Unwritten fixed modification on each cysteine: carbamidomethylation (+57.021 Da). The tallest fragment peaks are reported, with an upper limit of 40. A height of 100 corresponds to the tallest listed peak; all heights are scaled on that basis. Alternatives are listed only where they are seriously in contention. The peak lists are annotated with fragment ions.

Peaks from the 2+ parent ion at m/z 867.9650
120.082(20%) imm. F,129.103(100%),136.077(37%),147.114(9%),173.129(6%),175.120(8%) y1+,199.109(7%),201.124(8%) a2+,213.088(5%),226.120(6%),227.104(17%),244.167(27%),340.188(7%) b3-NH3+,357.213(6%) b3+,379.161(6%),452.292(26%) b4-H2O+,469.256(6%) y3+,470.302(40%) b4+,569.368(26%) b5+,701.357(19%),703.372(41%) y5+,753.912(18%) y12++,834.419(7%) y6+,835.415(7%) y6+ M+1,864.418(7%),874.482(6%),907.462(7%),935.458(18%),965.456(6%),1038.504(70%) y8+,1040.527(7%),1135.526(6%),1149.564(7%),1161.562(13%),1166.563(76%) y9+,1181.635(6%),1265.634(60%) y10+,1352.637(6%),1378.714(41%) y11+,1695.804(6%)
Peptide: DLKLVQGFMPHFFR
Match probability: 99%
Mods: none; Formula: C83H123N21O18S; Mass error: +4.5 ppm; Matched intensity: 58%; Measured neutral mass: 1733.915 Da

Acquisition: Material from Homo sapiens was analysed. Sample conditions: strain: MDA-MB-231 bone tropic 1833 subclone; material: conditioned medium (secretome); treatment: hypoxia (1% oxygen); time: 24 h; medium: serum-free DMEM; method: label-free. Digested with trypsin. Spectra were acquired by HCD fragmentation.